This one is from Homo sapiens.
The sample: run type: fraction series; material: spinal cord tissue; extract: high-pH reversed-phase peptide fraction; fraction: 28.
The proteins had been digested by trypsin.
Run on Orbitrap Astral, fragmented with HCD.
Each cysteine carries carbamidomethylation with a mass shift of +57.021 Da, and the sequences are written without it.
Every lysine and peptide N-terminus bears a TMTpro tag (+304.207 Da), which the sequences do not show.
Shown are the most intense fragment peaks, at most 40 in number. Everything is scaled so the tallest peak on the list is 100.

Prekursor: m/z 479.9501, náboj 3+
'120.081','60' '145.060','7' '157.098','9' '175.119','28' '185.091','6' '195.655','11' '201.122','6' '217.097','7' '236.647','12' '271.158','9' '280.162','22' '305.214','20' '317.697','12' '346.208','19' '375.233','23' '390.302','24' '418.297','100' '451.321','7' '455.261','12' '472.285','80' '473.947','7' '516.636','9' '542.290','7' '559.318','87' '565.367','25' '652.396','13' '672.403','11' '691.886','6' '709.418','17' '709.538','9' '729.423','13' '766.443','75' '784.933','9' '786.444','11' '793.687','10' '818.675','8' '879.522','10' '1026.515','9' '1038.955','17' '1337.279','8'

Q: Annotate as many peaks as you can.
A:
* 120.081 = imm. F
* 145.060 = internal SG
* 157.098 = internal SP-CO
* 175.119 = y1
* 185.091 = internal SP
* 201.122 = internal LS
* 236.647 = y4^2
* 271.158 = y5-H2O^2
* 280.162 = y5^2
* 305.214 = tag ion
* 375.233 = y3
* 390.302 = a1
* 418.297 = b1
* 455.261 = y4-NH3
* 472.285 = y4
* 473.947 = prec-H2O^3
* 542.290 = y5-NH3
* 559.318 = y5
* 565.367 = b2
* 652.396 = b3
* 672.403 = y6
* 709.418 = b4
* 729.423 = y7
* 766.443 = b5
* 786.444 = y8
* 879.522 = b6

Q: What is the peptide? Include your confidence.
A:
#1 IFSGGLSPSLR (prob. 0.99)

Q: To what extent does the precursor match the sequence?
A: With a calculated m/z of 479.9510, the error comes to -1.9 ppm.

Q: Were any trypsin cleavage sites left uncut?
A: None were missed.

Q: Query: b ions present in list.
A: b1, b2, b3, b4, b5 and b6.

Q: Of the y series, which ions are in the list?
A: y1, y3, y4, y5, y6, y7 and y8.